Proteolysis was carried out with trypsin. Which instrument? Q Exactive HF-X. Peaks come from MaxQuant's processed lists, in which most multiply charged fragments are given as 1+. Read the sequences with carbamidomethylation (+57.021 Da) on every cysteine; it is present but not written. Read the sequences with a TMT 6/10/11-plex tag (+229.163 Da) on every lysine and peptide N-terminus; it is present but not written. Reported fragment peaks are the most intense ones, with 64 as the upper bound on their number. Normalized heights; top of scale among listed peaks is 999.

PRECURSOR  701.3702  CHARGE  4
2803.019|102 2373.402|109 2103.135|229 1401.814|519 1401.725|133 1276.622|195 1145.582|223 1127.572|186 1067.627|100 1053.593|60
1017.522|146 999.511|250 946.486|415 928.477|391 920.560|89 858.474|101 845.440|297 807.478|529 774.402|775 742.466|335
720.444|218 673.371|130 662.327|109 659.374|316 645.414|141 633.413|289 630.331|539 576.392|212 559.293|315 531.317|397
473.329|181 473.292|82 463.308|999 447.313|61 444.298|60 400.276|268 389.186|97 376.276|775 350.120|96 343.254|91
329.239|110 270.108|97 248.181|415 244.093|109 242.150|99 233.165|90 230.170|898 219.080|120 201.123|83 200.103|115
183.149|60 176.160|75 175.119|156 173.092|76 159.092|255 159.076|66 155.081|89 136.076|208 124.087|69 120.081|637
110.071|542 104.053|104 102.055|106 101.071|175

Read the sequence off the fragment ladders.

Precursor record: m/z 701.3702 | charge 4+ | neutral mass 2801.452 Da.

Starting from water plus a proton (19.018), the y series reads from the C-terminus:
y1 376.276: +357.258 = K(+229.16)
y2 463.308: +87.032 = S
y3 576.392: +113.084 = L/I
y4 633.413: +57.021 = G
y5 720.444: +87.031 = S
y6 807.478: +87.034 = S
y7 920.560: +113.082 = L/I
y8 1067.627: +147.067 = F
Delta (MH+ - last y): 1734.83 = residues not identified by this step

From the N-terminus, the b series, with one proton (1.007) as its origin:
b1 329.239: +328.232 = V with the terminal +229.16
b2 400.276: +71.037 = A
b3 531.317: +131.041 = M
b4 659.374: +128.057 = Q
b5 774.402: +115.028 = D
b6 845.440: +71.038 = A
b7 946.486: +101.046 = T
b8 1017.522: +71.036 = A
b9 1145.582: +128.060 = Q
b10 1276.622: +131.040 = M

From b 1276.622, y 1067.627 and the neutral mass: 459.22 = residues not identified by this step

Reading, N- to C-terminus: VAMQDATAQM<459.22>FLSSGLSK (unresolved stretches are given as masses). Any L could be I.

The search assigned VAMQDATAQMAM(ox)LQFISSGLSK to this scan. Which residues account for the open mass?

Gap 459.22 -> AM(ox)LQ (459.215)
The whole peptide comes to 2801.453 Da, against 2801.452 measured.

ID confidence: 90%
Alternatives: VAMQDATAQM(ox)AMLQFISSGLSK (10%)
Fragment ions (top candidate):
101.07: imm. Q
104.05: imm. M
120.08: imm. F
155.08: internal-AT-H2O
173.09: internal-AT
200.10: internal-AQ
201.12: internal-IS
219.08: internal-AM(ox)
230.17: tag ion
242.15: internal-LQ
244.09: internal-QD
329.24: b1
350.12: internal-MAM(ox)
376.28: y1
389.19: internal-M(ox)LQ
400.28: b2
463.31: y2
531.32: b3
576.39: y3
633.41: y4
659.37: b4
720.44: y5
774.40: b5
807.48: y6
845.44: b6
920.56: y7
928.48: b7-H2O
946.49: b7
999.51: b8-H2O
1017.52: b8
1067.63: y8
1127.57: b9-H2O
1145.58: b9
1276.62: b10
1401.73: parent(2+)